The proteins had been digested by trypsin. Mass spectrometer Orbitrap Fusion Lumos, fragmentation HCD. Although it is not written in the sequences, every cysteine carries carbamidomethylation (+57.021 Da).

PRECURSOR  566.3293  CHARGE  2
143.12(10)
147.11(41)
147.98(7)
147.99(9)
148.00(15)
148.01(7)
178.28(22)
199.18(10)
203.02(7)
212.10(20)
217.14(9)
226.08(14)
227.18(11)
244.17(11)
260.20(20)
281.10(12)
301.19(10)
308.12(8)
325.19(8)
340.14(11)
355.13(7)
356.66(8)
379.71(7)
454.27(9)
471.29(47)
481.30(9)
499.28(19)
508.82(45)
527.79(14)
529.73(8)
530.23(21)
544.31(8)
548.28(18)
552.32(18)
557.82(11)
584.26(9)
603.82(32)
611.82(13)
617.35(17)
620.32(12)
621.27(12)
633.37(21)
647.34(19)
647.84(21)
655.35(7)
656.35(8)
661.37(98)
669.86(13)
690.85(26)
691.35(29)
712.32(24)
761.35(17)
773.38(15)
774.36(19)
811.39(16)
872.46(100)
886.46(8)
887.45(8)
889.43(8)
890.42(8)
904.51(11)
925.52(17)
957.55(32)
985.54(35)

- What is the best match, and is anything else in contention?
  {"DRYLIPNIK": "98%"}

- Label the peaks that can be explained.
  872.46 [b7+] | 661.37 [b5+] | 471.29 [y4+] | 508.82 [y8++] | 147.11 [y1+] | 985.54 [b8+] | 957.55 [a8+] | 633.37 [a5+] | 260.20 [y2+] | 548.28 [b4+] | 557.82 [parent-NH3++] | 454.27 [y4-NH3+] | 325.19 [internal-IPN] | 379.71 [b6++]